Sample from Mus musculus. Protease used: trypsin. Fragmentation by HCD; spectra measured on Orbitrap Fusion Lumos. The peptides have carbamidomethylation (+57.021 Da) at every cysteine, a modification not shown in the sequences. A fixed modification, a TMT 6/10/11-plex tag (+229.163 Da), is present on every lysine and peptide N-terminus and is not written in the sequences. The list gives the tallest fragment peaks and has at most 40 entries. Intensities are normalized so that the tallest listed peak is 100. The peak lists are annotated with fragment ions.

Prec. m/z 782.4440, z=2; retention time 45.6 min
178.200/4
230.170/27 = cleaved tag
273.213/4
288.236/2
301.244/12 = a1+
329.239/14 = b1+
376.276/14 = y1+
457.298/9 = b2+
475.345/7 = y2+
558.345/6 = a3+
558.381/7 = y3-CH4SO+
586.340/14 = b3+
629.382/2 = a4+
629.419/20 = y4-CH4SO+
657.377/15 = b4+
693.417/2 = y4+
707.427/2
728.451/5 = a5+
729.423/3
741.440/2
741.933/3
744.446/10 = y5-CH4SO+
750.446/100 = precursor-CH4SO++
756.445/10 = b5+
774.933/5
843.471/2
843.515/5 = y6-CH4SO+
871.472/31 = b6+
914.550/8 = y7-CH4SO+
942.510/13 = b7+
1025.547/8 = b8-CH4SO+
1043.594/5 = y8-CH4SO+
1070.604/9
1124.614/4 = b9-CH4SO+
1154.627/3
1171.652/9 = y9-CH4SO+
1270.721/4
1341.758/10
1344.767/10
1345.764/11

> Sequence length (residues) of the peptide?
10 residues.

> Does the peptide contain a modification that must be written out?
Yes, modified as follows: oxidation on M8.

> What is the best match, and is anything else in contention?
VQEAVDAM[+15.9949]VK (very high)

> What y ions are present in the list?
y1, y2 and y4.

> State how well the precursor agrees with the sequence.
Theoretical m/z = 782.4445, thus error = -0.6 ppm.

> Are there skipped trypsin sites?
Zero missed sites.